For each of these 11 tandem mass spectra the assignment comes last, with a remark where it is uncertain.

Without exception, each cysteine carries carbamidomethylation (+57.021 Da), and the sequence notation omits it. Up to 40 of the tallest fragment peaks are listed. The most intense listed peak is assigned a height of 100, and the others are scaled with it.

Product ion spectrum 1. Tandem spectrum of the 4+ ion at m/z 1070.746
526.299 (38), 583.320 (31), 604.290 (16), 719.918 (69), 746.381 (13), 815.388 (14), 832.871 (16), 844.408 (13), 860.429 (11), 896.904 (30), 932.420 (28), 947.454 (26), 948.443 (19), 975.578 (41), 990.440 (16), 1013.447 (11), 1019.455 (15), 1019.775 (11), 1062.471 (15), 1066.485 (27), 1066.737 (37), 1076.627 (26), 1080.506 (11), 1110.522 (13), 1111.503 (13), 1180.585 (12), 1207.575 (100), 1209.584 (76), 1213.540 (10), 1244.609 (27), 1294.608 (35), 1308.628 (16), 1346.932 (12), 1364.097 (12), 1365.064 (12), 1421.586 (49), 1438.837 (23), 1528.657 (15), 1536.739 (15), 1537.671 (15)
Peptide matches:
  QPHGGQQKPSYGSGYQSHQGQQQSYNQSPYSNYGPPQGK | toss-up
Identified fragments:
526.299 38 y5
583.320 31 y6
604.290 16 y11^2
719.918 69 none
746.381 13 y7
815.388 14 none
832.871 16 none
844.408 13 b8-NH3
860.429 11 y8
896.904 30 none
932.420 28 none
947.454 26 y9
948.443 19 none
975.578 41 none
990.440 16 none
1013.447 11 y18-NH3^2
1019.455 15 none
1019.775 11 none
1062.471 15 none
1066.485 27 p-NH3^4
1066.737 37 p-NH3^4 isotope
1076.627 26 none
1080.506 11 none
1110.522 13 y10
1111.503 13 none
1180.585 12 none
1207.575 100 y11
1209.584 76 none
1213.540 10 none
1244.609 27 none
1294.608 35 y12
1308.628 16 none
1346.932 12 none
1364.097 12 b25-NH3^2
1365.064 12 none
1421.586 49 none
1438.837 23 none
1528.657 15 b28-NH3^2
1536.739 15 none
1537.671 15 none

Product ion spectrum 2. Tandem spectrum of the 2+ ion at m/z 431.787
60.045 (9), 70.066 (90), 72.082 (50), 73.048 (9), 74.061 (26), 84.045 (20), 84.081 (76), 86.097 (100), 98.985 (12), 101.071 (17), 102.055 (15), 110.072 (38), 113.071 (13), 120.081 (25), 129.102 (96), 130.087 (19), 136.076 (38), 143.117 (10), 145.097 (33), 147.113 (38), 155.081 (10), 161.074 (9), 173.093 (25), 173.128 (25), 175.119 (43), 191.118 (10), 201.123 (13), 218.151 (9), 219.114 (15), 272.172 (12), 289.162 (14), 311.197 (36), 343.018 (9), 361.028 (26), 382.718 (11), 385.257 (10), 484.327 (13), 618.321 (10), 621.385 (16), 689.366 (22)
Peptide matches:
  KLHVIPR | very likely
Residues the ladder does not order: K1-L2
Identified fragments:
60.045 9 none
70.066 90 imm P
72.082 50 imm V
73.048 9 none
74.061 26 none
84.045 20 none
84.081 76 imm K-NH3
86.097 100 imm L/I
98.985 12 none
101.071 17 none
102.055 15 none
110.072 38 imm H
113.071 13 none
120.081 25 none
129.102 96 none
130.087 19 none
136.076 38 none
143.117 10 none
145.097 33 none
147.113 38 none
155.081 10 none
161.074 9 none
173.093 25 none
173.128 25 none
175.119 43 y1
191.118 10 none
201.123 13 none
218.151 9 none
219.114 15 none
272.172 12 y2
289.162 14 none
311.197 36 y5^2
343.018 9 none
361.028 26 none
382.718 11 none
385.257 10 y3
484.327 13 y4
618.321 10 none
621.385 16 y5
689.366 22 none

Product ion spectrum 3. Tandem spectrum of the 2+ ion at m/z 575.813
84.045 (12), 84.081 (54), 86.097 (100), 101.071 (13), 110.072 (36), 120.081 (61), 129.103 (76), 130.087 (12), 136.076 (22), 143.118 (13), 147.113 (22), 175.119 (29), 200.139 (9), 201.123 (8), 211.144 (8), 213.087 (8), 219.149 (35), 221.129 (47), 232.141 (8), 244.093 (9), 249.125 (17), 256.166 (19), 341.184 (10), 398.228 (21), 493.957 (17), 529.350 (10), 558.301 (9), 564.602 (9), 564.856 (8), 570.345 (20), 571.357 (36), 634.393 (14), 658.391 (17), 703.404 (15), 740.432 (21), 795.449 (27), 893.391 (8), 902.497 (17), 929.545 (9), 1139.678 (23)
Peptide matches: not identified

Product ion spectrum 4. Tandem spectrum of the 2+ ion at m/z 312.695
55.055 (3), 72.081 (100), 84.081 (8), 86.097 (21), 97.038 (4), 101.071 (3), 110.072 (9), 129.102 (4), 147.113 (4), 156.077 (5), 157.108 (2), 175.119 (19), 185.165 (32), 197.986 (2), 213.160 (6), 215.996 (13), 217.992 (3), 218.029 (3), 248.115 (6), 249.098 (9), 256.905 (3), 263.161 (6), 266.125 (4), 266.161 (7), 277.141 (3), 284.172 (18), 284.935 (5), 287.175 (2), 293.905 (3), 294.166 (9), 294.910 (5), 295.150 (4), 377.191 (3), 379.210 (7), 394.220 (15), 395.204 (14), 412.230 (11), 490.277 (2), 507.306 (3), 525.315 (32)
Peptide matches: no reliable match

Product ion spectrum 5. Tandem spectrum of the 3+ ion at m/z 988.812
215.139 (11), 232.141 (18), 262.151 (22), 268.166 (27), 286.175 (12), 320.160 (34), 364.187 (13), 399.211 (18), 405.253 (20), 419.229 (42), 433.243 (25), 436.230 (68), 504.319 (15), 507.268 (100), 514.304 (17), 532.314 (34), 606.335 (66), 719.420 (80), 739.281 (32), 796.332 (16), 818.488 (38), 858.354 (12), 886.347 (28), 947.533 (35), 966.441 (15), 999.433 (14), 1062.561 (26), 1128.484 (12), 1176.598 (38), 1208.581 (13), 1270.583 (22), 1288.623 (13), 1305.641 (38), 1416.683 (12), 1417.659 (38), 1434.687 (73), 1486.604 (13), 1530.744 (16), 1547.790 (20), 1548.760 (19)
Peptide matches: no confident match

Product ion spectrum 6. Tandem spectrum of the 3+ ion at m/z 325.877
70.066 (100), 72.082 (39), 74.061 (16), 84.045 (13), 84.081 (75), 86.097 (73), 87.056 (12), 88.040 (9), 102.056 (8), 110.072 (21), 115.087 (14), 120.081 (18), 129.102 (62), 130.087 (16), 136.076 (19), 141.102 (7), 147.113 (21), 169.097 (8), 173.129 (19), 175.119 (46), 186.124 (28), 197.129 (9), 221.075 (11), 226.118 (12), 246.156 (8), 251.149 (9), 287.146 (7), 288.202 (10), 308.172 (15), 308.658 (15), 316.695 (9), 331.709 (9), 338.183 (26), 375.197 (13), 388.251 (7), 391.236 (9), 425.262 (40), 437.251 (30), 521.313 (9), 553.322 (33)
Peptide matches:
  SLLHLHKK | toss-up
Identified fragments:
70.066 100 none
72.082 39 none
74.061 16 y1^2
84.045 13 none
84.081 75 imm K-NH3
86.097 73 imm L/I
87.056 12 none
88.040 9 none
102.056 8 none
110.072 21 imm H
115.087 14 none
120.081 18 none
129.102 62 y1-H2O
130.087 16 y1-NH3
136.076 19 none
141.102 7 none
147.113 21 y1
169.097 8 none
173.129 19 a2
175.119 46 none
186.124 28 none
197.129 9 none
221.075 11 none
226.118 12 none
246.156 8 none
251.149 9 none
287.146 7 none
288.202 10 none
308.172 15 none
308.658 15 none
316.695 9 none
331.709 9 y5^2
338.183 26 none
375.197 13 none
388.251 7 y6^2
391.236 9 none
425.262 40 none
437.251 30 none
521.313 9 none
553.322 33 none

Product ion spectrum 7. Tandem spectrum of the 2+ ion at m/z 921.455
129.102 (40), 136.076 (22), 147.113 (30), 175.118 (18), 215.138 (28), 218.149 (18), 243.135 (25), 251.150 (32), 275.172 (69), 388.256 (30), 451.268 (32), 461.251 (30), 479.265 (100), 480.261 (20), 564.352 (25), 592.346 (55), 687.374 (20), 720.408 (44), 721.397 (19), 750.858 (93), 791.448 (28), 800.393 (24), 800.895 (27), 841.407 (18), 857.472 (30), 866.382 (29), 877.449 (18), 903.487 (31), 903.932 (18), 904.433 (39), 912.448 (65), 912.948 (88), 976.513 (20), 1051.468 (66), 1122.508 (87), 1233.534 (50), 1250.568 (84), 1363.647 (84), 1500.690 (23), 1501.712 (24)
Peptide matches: unassigned

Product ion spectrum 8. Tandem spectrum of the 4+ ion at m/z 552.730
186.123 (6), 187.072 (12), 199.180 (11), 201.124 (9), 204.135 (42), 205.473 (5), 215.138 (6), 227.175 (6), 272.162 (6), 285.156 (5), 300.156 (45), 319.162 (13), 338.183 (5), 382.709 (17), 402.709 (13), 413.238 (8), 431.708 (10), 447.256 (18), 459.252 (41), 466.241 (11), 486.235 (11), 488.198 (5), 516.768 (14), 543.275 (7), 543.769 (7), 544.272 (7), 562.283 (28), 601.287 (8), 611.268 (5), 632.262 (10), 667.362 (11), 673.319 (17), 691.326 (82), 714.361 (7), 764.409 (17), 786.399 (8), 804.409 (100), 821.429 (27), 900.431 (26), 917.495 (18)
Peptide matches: no confident match

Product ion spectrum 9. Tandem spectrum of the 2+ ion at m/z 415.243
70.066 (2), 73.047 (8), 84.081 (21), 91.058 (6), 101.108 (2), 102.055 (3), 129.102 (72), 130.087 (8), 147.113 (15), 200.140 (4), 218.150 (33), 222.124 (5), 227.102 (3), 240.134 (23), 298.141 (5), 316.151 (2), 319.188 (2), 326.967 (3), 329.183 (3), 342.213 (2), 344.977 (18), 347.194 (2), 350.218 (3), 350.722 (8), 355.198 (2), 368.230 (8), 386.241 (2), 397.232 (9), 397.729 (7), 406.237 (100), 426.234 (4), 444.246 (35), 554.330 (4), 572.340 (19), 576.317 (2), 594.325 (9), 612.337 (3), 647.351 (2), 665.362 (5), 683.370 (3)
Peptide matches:
  EKKPEAK | very likely
Residues the ladder does not order: none
Identified fragments:
70.066 2 imm P
73.047 8 none
84.081 21 imm K-NH3
91.058 6 none
101.108 2 imm K
102.055 3 a1
129.102 72 y1-H2O
130.087 8 y1-NH3
147.113 15 y1
200.140 4 y2-H2O
218.150 33 y2
222.124 5 none
227.102 3 internal PE
240.134 23 b2-H2O
298.141 5 internal PEA
316.151 2 none
319.188 2 none
326.967 3 none
329.183 3 y3-H2O
342.213 2 none
344.977 18 none
347.194 2 y3
350.218 3 none
350.722 8 y6^2
355.198 2 internal KPE
368.230 8 b3-H2O
386.241 2 b3
397.232 9 none
397.729 7 none
406.237 100 p-H2O^2
426.234 4 y4-H2O
444.246 35 y4
554.330 4 y5-H2O
572.340 19 y5
576.317 2 none
594.325 9 b5-H2O
612.337 3 b5
647.351 2 none
665.362 5 b6-H2O
683.370 3 b6

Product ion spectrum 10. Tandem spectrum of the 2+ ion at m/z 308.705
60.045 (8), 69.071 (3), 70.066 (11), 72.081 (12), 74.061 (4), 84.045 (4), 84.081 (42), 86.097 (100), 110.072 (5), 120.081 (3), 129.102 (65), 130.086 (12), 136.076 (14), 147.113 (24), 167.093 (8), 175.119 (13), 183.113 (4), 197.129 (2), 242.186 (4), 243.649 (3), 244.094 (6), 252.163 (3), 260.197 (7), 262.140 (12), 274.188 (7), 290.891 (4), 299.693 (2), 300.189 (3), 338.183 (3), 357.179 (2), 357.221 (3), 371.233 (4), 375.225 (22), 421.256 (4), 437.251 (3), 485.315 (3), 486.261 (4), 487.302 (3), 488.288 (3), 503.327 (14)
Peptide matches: unidentified

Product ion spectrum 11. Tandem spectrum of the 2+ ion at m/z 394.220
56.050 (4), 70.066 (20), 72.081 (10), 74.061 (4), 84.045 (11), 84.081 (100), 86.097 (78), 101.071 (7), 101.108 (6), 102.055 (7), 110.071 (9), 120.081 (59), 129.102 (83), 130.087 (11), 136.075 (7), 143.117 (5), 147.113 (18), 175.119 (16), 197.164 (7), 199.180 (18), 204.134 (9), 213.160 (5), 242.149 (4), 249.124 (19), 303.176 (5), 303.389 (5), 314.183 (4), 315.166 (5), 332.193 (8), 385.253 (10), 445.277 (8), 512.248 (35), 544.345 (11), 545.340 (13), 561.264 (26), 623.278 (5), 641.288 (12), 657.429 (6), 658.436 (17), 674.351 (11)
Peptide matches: unidentified

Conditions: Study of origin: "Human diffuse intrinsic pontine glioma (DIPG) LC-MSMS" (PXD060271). Species sampled: Homo sapiens. Proteins were proteolysed with trypsin. Spectra were acquired by HCD fragmentation; the instrument was Q Exactive HF.